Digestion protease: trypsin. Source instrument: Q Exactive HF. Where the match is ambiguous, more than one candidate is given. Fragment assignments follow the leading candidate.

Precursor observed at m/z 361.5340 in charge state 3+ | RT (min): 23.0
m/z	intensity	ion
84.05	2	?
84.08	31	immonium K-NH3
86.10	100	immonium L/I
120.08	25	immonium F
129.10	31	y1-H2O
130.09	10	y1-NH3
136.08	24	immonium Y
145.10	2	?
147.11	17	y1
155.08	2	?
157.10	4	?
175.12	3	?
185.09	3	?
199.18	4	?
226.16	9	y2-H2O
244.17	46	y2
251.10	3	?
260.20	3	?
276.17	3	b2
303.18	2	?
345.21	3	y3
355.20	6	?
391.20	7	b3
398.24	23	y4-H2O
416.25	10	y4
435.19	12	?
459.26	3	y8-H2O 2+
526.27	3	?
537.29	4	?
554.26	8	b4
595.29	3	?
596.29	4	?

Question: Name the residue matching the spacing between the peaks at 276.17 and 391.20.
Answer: With a residue mass of 115.03, aspartate (D) matches the gap of 115.03.

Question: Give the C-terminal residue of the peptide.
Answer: Lysine, symbol K.

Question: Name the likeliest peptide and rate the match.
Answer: FKDYIATPK
Confidence: 99%

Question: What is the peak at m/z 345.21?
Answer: Ion: y3. m/z: 345.21. Corresponds to the last 3 residues (TPK), charge 1+.

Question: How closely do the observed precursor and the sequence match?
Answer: The calculated m/z is 361.5342, so the error is -0.6 ppm.

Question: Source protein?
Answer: GTP pyrophosphokinase (RSA3_12140, A0A147F5N3, Microbacterium testaceum), residues 317 to 325 (shared; other genes: 6).

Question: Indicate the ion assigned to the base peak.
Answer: Identity of m/z 86.10: immonium L/I - the immonium ion of leucine or isoleucine.